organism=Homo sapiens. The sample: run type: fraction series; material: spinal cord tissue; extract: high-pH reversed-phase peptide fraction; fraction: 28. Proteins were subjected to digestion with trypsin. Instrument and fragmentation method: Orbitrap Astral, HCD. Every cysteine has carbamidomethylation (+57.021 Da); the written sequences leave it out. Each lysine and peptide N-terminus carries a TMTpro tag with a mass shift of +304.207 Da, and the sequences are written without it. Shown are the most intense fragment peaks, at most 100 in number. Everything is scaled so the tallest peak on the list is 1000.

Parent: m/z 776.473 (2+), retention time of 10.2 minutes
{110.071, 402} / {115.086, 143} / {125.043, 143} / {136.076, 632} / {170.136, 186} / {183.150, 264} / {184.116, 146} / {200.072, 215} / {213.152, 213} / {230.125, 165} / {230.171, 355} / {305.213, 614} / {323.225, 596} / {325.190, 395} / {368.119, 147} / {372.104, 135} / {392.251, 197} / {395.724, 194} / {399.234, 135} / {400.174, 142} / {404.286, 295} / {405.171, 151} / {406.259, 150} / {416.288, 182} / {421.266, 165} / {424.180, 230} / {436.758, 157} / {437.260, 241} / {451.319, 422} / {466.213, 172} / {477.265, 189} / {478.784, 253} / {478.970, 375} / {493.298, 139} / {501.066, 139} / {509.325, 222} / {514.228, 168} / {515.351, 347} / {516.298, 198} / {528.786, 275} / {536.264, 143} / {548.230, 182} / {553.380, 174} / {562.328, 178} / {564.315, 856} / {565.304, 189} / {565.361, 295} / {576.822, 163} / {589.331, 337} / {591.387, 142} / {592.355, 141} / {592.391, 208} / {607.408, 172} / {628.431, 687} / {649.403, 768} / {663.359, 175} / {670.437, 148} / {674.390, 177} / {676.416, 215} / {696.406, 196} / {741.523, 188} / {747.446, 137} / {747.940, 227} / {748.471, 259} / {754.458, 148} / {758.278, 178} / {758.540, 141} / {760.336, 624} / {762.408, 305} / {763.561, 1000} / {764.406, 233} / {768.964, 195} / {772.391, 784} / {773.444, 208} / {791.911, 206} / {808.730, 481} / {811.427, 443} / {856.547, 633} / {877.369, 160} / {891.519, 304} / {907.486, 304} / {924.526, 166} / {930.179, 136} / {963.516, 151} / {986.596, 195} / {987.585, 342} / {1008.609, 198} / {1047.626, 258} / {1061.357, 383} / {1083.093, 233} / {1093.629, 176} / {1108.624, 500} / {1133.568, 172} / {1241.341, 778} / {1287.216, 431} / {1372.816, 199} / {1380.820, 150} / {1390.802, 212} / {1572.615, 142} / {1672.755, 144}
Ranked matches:
1. PLLIDMNK | medium, 80%
2. another sequence or form | very low, 20%
Fragment matches:
- 451.319: y(1) +K
- 565.361: y(2) +N
- 696.406: y(3) +M
- 811.427: y(4) +D
- 924.526: y(5) +I
- 515.351: b(2) +PL
- 628.431: b(3) +L
- 741.523: b(4) +I
- 856.547: b(5) +D
- 987.585: b(6) +M
- 907.486: y(5)-NH3
- 305.213: cleaved tag